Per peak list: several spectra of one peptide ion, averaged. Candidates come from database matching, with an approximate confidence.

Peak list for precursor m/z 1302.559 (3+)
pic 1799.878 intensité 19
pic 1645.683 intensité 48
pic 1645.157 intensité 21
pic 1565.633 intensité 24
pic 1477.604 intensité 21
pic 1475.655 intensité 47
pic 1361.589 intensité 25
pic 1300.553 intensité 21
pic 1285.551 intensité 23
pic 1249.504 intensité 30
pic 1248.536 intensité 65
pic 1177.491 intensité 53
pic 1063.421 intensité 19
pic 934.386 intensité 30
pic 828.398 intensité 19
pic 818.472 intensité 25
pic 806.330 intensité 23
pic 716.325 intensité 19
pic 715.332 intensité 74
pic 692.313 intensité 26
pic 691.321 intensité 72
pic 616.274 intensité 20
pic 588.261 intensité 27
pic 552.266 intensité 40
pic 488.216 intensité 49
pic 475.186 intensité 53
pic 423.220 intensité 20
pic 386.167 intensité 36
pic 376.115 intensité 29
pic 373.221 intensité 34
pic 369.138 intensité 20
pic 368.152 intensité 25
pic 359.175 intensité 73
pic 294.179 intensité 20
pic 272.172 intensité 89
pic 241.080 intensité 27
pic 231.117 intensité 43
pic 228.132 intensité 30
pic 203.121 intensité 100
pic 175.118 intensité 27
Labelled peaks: 175.118 -> y1 | 203.121 -> a2 | 228.132 -> internal-VQ | 231.117 -> b2 | 272.172 -> y2 | 359.175 -> b3 | 368.152 -> internal-QEQ-H2O | 369.138 -> internal-HC[Carbamidomethyl]A | 373.221 -> y3 | 386.167 -> internal-QEQ | 488.216 -> b4 | 616.274 -> b5 | 691.321 -> y6 | 692.313 -> y6 isotope | 806.330 -> y7 | 934.386 -> y8 | 1063.421 -> y9 | 1177.491 -> y10 | 1248.536 -> y11 | 1361.589 -> y12 | 1475.655 -> y13 | 1477.604 -> b25-H2O++ | 1645.683 -> y28++ | 1799.878 -> y17-H2O
Ranking:
1) MVQEQC[Carbamidomethyl]C[Carbamidomethyl]QN[Deamidated]QLEELHC[Carbamidomethyl]ATGINLANEQDSC[Carbamidomethyl]ATPR 90%
2) MVQEQC[Carbamidomethyl]C[Carbamidomethyl]QNQLEELHC[Carbamidomethyl]ATGIN[Deamidated]LANEQDSC[Carbamidomethyl]ATPR 5%
Localization is not certain.
Modified residues: carbamidomethylation on C6, carbamidomethylation on C7, deamidation on N9, carbamidomethylation on C16 and carbamidomethylation on C29 | Monoisotopic mass: 3904.6543 Da | Matched intensity: 68% | Backbone bonds with an ion: 15 of 32

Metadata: The sample analysed here came from Escherichia coli. Precursor fragmentation: HCD.